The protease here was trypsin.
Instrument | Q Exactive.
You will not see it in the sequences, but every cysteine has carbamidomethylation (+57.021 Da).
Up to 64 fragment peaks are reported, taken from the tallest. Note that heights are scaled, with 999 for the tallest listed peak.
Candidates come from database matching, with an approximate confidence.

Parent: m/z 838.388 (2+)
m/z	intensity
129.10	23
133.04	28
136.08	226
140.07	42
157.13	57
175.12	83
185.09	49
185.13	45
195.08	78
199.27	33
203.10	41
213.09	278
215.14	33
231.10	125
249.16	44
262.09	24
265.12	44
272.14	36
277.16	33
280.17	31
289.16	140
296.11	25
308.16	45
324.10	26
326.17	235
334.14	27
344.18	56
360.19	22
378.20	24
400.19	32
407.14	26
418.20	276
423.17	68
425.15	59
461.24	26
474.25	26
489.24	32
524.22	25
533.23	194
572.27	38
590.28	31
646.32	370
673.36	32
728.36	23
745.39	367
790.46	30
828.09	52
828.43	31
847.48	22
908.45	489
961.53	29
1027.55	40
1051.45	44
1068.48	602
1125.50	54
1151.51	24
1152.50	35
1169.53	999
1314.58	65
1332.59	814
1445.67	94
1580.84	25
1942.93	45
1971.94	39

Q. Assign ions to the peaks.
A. 175.12 [y1 +R], 289.16 [y2 +N], 418.20 [y3 +E], 533.23 [y4 +D], 646.32 [y5 +I], 745.39 [y6 +V], 908.45 [y7 +Y], 1068.48 [y8 +C], 1169.53 [y9 +T], 1332.59 [y10 +Y], 1445.67 [y11 +I], 231.10 [b2 +ET], 344.18 [b3 +I], 272.14 [y2-NH3], 400.19 [y3-H2O], 728.36 [y6-NH3], 1051.45 [y8-NH3], 1151.51 [y9-H2O], 1152.50 [y9-NH3], 1314.58 [y10-H2O], 213.09 [b2-H2O], 326.17 [b3-H2O], 489.24 [b4-H2O], 590.28 [b5-H2O], 203.10 [a2], 215.14 [int. TI], 249.16 [int. IY-CO], 262.09 [int. TC], 265.12 [int. YT], 277.16 [int. IY], 296.11 [int. CY-CO], 324.10 [int. CY], 360.19 [int. TIY-H2O], 378.20 [int. TIY], 407.14 [int. YTC-H2O], 423.17 [int. CYV], 425.15 [int. YTC], 524.22 [int. TCYV], 133.04 [Imm-C(cam)], 136.08 [Imm-Y]

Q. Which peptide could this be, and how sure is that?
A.
* ETIYTCYVIDENR: high

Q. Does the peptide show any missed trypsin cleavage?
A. No missed sites.

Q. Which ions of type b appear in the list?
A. b2 and b3.

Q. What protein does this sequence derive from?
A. Magnesium transporter MgtE (mgtE, A0AAE6M6E6, Treponema phagedenis), residues 164 to 176.